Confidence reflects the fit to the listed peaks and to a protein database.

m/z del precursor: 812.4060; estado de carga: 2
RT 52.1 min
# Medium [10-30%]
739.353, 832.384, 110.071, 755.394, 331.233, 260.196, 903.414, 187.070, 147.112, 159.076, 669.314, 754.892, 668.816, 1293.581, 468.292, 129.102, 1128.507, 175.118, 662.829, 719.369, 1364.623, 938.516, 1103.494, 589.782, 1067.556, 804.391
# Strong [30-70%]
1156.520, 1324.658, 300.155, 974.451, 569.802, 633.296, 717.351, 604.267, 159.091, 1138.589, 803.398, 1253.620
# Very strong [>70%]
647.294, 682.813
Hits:
1) DAIADAEQRGEHALK | very strong, 99%
Elemental formula: C67H110N22O25 | Theoretical neutral mass: 1622.8012 Da | Intensity explained: 70% | Source protein: Keratin, type II cytoskeletal 2 epidermal (KRT2, P35908) | Position in protein: 422-436 | Species: Homo sapiens | Residues whose order the peaks leave open: Q8-E11
Fragment assignments: immonium H (110.071) | y1-H2O (129.102) | y1 (147.112) | a2 (159.076) | b2 (187.070) | y2 (260.196) | b3 (300.155) | y3 (331.233) | y4 (468.292) | y10^2 (569.802) | b12^2 (647.294) | y12^2 (662.829) | b13^2 (682.813) | y13^2 (719.369) | b14^2 (739.353) | y14^2 (754.892) | y14^2 iso1 (755.394) | precursor-H2O^2 (803.398) | y8 (938.516) | y9 (1067.556) | y10 (1138.589) | b11 (1156.520) | y11 (1253.620) | b12 (1293.581) | y12 (1324.658) | b13 (1364.623)

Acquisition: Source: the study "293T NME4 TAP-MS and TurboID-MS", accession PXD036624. Species of origin: Homo sapiens. Conditions of this sample: strain: HEK293T; material: cells; treatment: bait: NME4. Proteins were proteolysed with trypsin. Fragmentation was carried out by HCD, with Q Exactive HF as the instrument.